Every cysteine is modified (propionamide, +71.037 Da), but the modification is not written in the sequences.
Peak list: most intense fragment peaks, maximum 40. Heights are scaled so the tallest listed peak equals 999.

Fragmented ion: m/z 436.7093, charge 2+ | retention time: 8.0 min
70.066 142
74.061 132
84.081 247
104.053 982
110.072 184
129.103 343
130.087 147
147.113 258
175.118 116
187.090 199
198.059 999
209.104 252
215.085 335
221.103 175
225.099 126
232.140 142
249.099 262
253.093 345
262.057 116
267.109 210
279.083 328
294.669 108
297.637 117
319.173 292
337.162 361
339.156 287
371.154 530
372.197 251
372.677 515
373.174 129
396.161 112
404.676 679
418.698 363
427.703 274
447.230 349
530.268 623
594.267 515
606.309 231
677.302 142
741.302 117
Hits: {"EHTEAGTK": "35%", "another sequence or form": "65%"}
Fragment assignments:
- 74.061: imm T
- 84.081: imm K-NH3
- 110.072: imm H
- 129.103: y1-H2O
- 130.087: y1-NH3
- 147.113: y1
- 249.099: b4^2
- 267.109: b2
- 427.703: p-H2O^2
- 606.309: y6

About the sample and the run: Species: Bos taurus. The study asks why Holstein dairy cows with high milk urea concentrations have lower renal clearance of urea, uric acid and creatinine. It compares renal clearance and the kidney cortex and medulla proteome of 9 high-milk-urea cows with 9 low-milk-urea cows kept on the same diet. Experimental condition: strain: German Holstein; material: kidney cortex and medulla; medium: total mixed ration, 15% crude protein. The sample was digested using trypsin. The mass spectrometer used for acquisition was Q Exactive HF.